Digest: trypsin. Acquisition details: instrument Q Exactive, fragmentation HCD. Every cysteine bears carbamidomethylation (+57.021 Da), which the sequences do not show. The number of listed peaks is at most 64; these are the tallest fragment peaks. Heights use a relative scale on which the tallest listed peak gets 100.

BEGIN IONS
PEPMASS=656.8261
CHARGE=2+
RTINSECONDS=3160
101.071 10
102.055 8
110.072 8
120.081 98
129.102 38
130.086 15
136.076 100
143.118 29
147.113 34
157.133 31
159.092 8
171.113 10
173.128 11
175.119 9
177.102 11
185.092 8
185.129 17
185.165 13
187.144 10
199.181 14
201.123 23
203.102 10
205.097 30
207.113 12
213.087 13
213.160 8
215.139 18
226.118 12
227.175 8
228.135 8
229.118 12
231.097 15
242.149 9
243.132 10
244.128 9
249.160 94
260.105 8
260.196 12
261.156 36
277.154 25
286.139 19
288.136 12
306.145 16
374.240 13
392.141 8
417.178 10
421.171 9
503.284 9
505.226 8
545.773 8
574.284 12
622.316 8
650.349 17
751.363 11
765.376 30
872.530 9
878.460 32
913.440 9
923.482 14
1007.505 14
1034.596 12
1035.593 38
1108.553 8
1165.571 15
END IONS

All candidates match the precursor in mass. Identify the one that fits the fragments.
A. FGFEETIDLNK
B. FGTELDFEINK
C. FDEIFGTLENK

B, i.e. FGTELDFEINK.

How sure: firm, 99%
Peak annotations:
- y1, 147.11
- y2, 261.16
- y3, 374.24
- y4, 503.28
- y5, 650.35
- y6, 765.38
- y7, 878.46
- y8, 1007.51
- y9, 1108.55
- y10, 1165.57
- b2, 205.10
- b3, 306.15
- y1-H2O, 129.10
- y1-NH3, 130.09
- y2-NH3, 244.13
- y9-H2O++, 545.77
- y10-H2O++, 574.28
- b3-H2O, 288.14
- b4-H2O, 417.18
- a2, 177.10
- int(ELDF), 505.23
- E immonium, 102.06
- F immonium, 120.08